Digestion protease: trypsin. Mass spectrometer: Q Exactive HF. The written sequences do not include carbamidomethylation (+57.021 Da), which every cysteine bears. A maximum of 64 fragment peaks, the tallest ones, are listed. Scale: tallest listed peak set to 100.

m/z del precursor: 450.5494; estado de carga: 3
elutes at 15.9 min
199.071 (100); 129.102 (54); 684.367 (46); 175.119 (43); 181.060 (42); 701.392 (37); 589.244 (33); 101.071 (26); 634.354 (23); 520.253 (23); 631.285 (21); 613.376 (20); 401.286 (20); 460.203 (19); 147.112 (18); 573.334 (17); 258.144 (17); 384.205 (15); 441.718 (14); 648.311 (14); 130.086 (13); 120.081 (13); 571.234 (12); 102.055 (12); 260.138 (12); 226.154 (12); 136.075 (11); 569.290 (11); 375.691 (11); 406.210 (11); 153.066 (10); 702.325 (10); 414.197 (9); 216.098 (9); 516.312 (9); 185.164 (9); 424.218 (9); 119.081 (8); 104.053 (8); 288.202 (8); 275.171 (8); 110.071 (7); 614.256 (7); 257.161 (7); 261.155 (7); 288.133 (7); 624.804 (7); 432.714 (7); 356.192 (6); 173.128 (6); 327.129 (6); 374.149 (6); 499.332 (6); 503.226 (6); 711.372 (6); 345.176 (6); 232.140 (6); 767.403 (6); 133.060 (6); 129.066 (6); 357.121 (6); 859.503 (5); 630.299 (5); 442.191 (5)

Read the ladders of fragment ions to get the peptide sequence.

In neutral form, the 3+ precursor at m/z 450.5494 has a mass of 1348.626 Da.

The y ladder begins at 19.018 (water plus a proton) and is read from the C-terminus:
y1 147.112: +128.094 = K
y2 275.171: +128.059 = Q
y3 406.210: +131.039 = M
y4 520.253: +114.043 = N
y5 648.311: +128.058 = Q
Remainder from the last y ion to MH+: 701.32 = a stretch of undetermined residues

The b ladder begins at 1.007 (a proton) and is read from the N-terminus:
b 345.176: +344.169 = a stretch of undetermined residues
b 460.203: +115.027 = D
b 589.244: +129.041 = E
b 702.325: +113.081 = L/I

Putting the steps together: <gap 344.169>DELQNMQK. This is not a full sequence. Each L may be isoleucine.

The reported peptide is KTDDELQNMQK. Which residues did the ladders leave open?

Gap 344.169 -> KTD (344.170)
Total: 1348.629 Da calculated, 1348.626 Da from the precursor.

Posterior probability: 99%
Annotation:
Q immonium	101.071
E immonium	102.055
M immonium	104.053
y1-H2O	129.102
y1-NH3	130.086
y1	147.112
y2-H2O	257.161
y2-NH3	258.144
y2	275.171
b3	345.176
internal-LQN	356.192
internal-QNM	374.149
y3	406.210
b4-H2O	442.191
b4	460.203
y4-NH3	503.226
y4	520.253
b5-H2O	571.234
b5	589.244
y5-NH3	631.285
y5	648.311
b6	702.325